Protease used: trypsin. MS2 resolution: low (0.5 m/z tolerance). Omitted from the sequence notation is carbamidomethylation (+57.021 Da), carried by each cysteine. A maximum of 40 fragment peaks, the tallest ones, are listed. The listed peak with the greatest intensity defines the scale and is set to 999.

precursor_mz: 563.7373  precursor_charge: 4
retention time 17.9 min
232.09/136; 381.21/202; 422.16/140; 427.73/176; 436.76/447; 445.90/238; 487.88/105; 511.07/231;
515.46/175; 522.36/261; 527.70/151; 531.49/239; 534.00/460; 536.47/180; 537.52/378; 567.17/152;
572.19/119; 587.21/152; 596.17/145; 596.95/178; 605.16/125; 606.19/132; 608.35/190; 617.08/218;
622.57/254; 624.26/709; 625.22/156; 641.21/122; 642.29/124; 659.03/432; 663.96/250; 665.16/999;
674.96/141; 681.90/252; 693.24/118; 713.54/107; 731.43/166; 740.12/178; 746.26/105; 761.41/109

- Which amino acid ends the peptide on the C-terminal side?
  Arginine, R.

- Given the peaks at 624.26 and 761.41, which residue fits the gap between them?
  Observed difference: 137.15. Matching residue: histidine (H). Residue mass: 137.06.

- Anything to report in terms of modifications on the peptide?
  No, none.

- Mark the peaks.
  m/z 232.09: a2+
m/z 422.16: y3+
m/z 445.90: y7++
m/z 531.49: b9++
m/z 596.17: y10++
m/z 606.19: y5-H2O+
m/z 624.26: y5+
m/z 625.22: y5+ isotope
m/z 642.29: b5-NH3+
m/z 665.16: y17+++
m/z 681.90: b12++
m/z 740.12: y13++
m/z 761.41: y6+

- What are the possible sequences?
  CVKDRDSEATAEEHSDCSR (firm)